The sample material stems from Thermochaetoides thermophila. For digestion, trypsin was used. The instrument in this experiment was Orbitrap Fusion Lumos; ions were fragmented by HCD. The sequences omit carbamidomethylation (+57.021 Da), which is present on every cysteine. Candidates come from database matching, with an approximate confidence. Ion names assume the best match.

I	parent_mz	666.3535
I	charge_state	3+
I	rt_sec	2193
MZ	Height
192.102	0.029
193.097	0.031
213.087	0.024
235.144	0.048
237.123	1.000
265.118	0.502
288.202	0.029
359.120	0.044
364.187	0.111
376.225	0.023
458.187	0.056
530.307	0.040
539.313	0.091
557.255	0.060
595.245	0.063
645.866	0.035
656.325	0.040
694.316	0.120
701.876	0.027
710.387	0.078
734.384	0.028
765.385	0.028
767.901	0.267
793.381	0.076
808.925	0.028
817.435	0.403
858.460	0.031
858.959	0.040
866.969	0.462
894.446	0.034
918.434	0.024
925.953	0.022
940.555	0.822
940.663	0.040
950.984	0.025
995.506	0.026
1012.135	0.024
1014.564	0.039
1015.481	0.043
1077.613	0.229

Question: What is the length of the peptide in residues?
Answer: Peptide length = 17 residues.

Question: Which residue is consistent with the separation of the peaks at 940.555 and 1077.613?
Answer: Gap 137.058: histidine (H), residue mass 137.059.

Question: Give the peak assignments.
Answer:
mz,ion
288.202,y2 +LR
940.555,y8
1077.613,y9 +H
539.313,y9^2+
645.866,y11^2+ +NV
710.387,y12^2+ +E
767.901,y13^2+ +D
817.435,y14^2+ +V
866.969,y15^2+ +V
265.118,b2 +TY
364.187,b3 +V
530.307,y9-18^2+
701.876,y12-17^2+
808.925,y14-17^2+
858.460,y15-17^2+
237.123,a2
359.120,internal DEN
458.187,internal VDEN
858.959,y15-17^2+ isotope

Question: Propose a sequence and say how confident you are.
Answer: TYVVDENVHPQTINVLR
Est. probability: 99%

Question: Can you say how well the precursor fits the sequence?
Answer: The deviation from the calculated m/z of 666.3532 is +0.4 ppm.

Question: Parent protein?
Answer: Glycine cleavage system P protein (CTHT_0010930, G0S0R1, Chaetomium thermophilum), residues 258 to 274.

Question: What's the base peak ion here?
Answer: The ion a2 gives the peak at m/z 237.123; it corresponds to the first 2 residues (TY), charge 1+, minus CO.